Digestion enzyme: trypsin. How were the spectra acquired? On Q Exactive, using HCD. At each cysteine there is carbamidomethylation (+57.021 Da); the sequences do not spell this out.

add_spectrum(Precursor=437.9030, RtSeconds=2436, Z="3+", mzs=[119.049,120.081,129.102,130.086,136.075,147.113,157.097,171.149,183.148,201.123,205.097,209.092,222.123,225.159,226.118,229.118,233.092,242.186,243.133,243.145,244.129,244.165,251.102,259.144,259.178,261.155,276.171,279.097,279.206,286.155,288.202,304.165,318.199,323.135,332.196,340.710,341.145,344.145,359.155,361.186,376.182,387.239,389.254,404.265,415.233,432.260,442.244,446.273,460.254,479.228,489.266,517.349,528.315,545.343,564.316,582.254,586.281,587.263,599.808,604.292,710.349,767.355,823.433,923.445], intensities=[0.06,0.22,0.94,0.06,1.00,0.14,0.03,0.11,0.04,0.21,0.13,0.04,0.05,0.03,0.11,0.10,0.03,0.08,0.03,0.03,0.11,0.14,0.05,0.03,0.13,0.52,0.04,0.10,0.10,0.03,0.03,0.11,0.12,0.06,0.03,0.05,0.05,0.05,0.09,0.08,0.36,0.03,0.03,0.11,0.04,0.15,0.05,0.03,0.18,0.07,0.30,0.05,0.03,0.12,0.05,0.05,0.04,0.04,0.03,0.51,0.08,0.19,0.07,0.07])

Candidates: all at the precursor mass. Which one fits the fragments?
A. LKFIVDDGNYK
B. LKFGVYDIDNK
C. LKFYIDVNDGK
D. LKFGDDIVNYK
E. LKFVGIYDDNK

Option: B; peptide: LKFGVYDIDNK. The matched b and y ions number 5 for A, 13 for B, 5 for C, 6 for D and 9 for E.

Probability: 0.99
Peak identities: 147.11 -> y1; 261.16 -> y2; 376.18 -> y3; 489.27 -> y4; 604.29 -> y5; 767.36 -> y6; 923.45 -> y8; 599.81 -> y10++; 242.19 -> b2; 389.25 -> b3; 446.27 -> b4; 545.34 -> b5; 823.43 -> b7; 129.10 -> y1-H2O; 130.09 -> y1-NH3; 243.15 -> y2-H2O; 244.13 -> y2-NH3; 359.16 -> y3-NH3; 586.28 -> y5-H2O; 587.26 -> y5-NH3; 225.16 -> b2-NH3; 528.32 -> b5-NH3; 517.35 -> a5; 157.10 -> internal-GV; 201.12 -> internal-DI-CO; 205.10 -> internal-FG; 229.12 -> internal-DI; 251.10 -> internal-YD-CO; 276.17 -> internal-KF; 279.10 -> internal-YD; 304.17 -> internal-FGV; 344.15 -> internal-DID; 432.26 -> internal-KFGV; 120.08 -> imm(F); 136.08 -> imm(Y)